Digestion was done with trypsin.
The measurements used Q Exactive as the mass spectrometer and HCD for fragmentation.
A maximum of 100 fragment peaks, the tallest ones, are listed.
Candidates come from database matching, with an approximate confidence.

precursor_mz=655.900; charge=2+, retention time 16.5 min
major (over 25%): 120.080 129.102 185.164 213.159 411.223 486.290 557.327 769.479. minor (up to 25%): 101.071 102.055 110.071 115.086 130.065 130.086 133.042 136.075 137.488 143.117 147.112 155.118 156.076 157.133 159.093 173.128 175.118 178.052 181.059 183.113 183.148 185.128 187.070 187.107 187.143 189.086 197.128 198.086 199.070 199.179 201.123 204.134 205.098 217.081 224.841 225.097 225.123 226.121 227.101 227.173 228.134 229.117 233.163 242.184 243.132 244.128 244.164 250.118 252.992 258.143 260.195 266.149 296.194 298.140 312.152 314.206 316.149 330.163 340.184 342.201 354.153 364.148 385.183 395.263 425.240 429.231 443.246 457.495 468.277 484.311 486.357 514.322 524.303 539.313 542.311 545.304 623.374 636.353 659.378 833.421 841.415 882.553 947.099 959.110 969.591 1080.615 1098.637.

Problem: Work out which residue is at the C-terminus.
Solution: Residue: lysine (K).

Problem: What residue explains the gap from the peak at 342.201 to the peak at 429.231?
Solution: A difference of 87.030 is observed; it matches serine (S), residue mass 87.032.

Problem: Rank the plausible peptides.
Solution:
1) LVESIIVAPELK, probability 99%

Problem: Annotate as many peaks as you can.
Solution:
- 185.16: a2
- 486.29: y4
- 213.16: b2
- 769.48: y7
- 557.33: y5
- 129.10: y1-H2O
- 411.22: b4-H2O
- 1098.64: y10
- 260.20: y2
- 969.59: y9
- 312.15: internal ESI-H2O
- 201.12: internal SI
- 429.23: b4
- 147.11: y1
- 524.30: b5-H2O
- 227.10: internal PE
- 340.18: internal PEL
- 882.55: y8
- 330.16: internal ESI
- 130.09: y1-NH3
- 314.21: a3
- 229.12: internal VE
- 199.07: internal ES-H2O
- 298.14: internal APE
- 342.20: b3
- 225.12: internal EL-H2O
- 542.31: b5
- 1080.62: y10-H2O
- 243.13: internal EL
- 217.08: internal ES
- 242.18: y2-H2O
- 199.18: internal II-CO
- 183.11: internal SI-H2O
- 443.25: internal ESII
- 316.15: internal VES
- 227.17: internal II
- 539.31: y5-H2O
- 173.13: internal SI-CO
- 514.32: a5
- 102.06: immonium E
- 189.09: internal ES-CO
- 468.28: y4-H2O

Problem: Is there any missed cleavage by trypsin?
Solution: Count: 0.

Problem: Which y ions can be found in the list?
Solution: y1, y2, y4, y5, y7, y8, y9 and y10.

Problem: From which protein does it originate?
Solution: ELMO domain-containing protein A (elmoA, Q54YW1, Dictyostelium discoideum), residues 344 to 355.

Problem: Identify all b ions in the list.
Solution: b2, b3, b4 and b5.